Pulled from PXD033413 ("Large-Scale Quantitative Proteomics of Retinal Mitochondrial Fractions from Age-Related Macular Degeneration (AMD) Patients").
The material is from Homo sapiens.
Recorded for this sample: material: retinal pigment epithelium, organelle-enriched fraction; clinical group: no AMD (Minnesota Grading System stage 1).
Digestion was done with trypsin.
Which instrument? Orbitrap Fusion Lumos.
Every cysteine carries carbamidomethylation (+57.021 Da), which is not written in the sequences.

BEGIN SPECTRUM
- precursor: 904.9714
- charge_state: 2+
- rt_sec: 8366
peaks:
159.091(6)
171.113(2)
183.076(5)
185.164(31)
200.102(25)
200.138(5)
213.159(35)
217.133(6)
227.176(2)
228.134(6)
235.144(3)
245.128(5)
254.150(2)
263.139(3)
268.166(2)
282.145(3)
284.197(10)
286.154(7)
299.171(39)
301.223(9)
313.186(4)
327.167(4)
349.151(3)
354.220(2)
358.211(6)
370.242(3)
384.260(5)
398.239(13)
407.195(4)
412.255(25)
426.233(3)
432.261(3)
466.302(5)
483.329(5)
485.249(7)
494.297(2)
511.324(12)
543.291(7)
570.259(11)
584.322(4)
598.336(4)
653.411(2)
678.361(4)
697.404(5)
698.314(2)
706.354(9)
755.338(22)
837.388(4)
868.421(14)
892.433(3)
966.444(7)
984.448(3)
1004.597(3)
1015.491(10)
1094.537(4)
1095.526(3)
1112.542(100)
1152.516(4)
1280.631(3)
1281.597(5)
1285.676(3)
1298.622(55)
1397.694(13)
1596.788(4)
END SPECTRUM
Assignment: IVAQVWPFLGQYMEK (99%)
Modified residues: none; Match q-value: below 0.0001; Source protein: Extended synaptotagmin-1 (ESYT1, Q9BSJ8); Location: 145-159; Neutral mass: 1807.928 Da; Stretches of unproven order: I1-V2, M13-K15
Assignments: 159.091 = immonium W | 171.113 = int VA | 185.164 = a2 | 200.102 = int AQ | 200.138 = int QV-28 | 213.159 = b2 | 217.133 = int PF-28 | 228.134 = int QV | 245.128 = int PF | 284.197 = b3 | 286.154 = int VW | 299.171 = int VAQ | 349.151 = int GQY | 358.211 = int PFL | 384.260 = a4 | 398.239 = int VAQV | 407.195 = y3 | 412.255 = b4 | 483.329 = a5 | 485.249 = int AQVW | 494.297 = b5-17 | 511.324 = b5 | 543.291 = int PFLGQ | 570.259 = y4 | 697.404 = b6 | 698.314 = y5 | 706.354 = int PFLGQY | 755.338 = y6 | 868.421 = y7 | 1015.491 = y8 | 1094.537 = y9-18 | 1095.526 = y9-17 | 1112.542 = y9 | 1281.597 = y10-17 | 1298.622 = y10 | 1397.694 = y11 | 1596.788 = y13